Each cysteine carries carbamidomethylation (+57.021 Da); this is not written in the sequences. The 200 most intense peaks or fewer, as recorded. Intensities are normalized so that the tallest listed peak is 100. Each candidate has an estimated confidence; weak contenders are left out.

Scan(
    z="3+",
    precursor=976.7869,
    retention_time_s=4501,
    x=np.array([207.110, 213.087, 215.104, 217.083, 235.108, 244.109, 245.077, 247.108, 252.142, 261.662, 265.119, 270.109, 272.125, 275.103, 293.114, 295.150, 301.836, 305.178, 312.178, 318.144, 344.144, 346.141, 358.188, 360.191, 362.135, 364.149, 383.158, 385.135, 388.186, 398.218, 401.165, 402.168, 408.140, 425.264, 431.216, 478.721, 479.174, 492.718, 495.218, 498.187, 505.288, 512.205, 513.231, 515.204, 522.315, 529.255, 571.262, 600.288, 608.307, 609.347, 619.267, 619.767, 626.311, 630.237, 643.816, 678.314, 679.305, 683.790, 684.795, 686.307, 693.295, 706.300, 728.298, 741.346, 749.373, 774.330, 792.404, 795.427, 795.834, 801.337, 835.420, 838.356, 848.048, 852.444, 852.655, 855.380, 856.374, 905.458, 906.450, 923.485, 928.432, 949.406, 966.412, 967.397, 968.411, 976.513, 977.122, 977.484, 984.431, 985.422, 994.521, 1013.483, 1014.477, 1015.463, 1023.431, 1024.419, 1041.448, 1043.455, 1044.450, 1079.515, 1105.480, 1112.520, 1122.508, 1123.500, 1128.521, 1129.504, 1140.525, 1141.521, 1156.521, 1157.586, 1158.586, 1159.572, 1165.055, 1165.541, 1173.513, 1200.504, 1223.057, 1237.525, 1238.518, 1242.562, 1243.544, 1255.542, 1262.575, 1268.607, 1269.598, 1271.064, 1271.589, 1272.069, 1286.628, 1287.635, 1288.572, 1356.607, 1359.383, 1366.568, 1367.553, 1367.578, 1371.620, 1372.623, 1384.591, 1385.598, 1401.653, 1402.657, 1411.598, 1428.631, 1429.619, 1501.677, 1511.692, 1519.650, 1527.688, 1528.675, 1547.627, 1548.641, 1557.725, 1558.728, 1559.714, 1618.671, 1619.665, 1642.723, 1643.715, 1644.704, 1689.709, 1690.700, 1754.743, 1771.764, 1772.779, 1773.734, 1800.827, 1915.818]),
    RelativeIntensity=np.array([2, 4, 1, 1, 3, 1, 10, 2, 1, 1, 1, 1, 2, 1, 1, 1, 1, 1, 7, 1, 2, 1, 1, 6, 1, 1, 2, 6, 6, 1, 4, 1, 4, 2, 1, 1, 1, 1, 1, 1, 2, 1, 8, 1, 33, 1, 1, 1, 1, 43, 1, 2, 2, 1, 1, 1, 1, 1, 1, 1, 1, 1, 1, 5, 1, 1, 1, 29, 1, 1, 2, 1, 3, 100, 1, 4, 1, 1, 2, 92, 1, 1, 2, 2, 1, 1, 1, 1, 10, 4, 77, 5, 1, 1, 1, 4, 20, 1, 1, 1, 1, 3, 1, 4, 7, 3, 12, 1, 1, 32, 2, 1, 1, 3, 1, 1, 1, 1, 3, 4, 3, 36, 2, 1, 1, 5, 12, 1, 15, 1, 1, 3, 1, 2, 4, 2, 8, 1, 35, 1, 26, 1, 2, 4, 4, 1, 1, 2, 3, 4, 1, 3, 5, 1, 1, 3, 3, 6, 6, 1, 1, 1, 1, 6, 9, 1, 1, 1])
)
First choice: [-18.0106]-EYIPDGDKLDNEGVDEYAAGWSPLHR
Conf.: 70%
Other possibilities: something unlisted (30%)
Peak annotations: 213.087 internal PD; 215.104 internal VD; 217.083 internal DE-CO; 235.108 internal YA; 244.109 internal GW; 245.077 internal DE; 247.108 a2+; 261.662 y4++; 265.119 internal EY-CO; 270.109 internal PDG; 272.125 internal GVD; 275.103 b2+; 293.114 internal EY; 295.150 y2-NH3+; 305.178 y5++; 312.178 y2+; 344.144 internal VDE; 346.141 internal EYA-H2O; 360.191 a3+; 364.149 internal EYA; 385.135 internal PDGD; 388.186 b3+; 398.218 y6++; 401.165 internal EGVD; 402.168 internal EGVD isotope; 408.140 internal DEY; 425.264 y3+; 479.174 internal DEYA; 505.288 y4-NH3+; 513.231 internal PDGDK; 522.315 y4+; 609.347 y5+; 626.311 internal PDGDKL; 643.816 y11++; 686.307 b12++; 706.300 b13-NH3++; 795.427 y6+; 835.420 y7-NH3+; 852.444 y7+; 906.450 y8-NH3+; 923.485 y8+; 994.521 y9+; 1128.521 b10+; 1157.586 y10+; 1158.586 y10+ isotope; 1165.055 y21++; 1242.562 b11+; 1243.544 b23-H2O++; 1262.575 y23-NH3++; 1268.607 y11-H2O+; 1269.598 y11-NH3+; 1286.628 y11+; 1287.635 y11+ isotope; 1401.653 y12+; 1402.657 y12+ isotope; 1411.598 b13-NH3+; 1428.631 b13+; 1527.688 b14+; 1642.723 b15+; 1643.715 b15+ isotope; 1644.704 b15+ 2nd isotope; 1754.743 b16-NH3+; 1771.764 b16+; 1772.779 b16+ isotope; 1800.827 y16+

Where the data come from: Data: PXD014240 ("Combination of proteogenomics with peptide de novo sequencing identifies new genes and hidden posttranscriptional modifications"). The sample was taken from Sordaria macrospora. Recorded for this sample: strain: R19027 (wild type); genotype: wild type; genome: PRJNA391581; material: mycelium; time: 7 days; medium: BMM liquid medium; method: trypsin digestion, pH 8. The sample was digested using trypsin.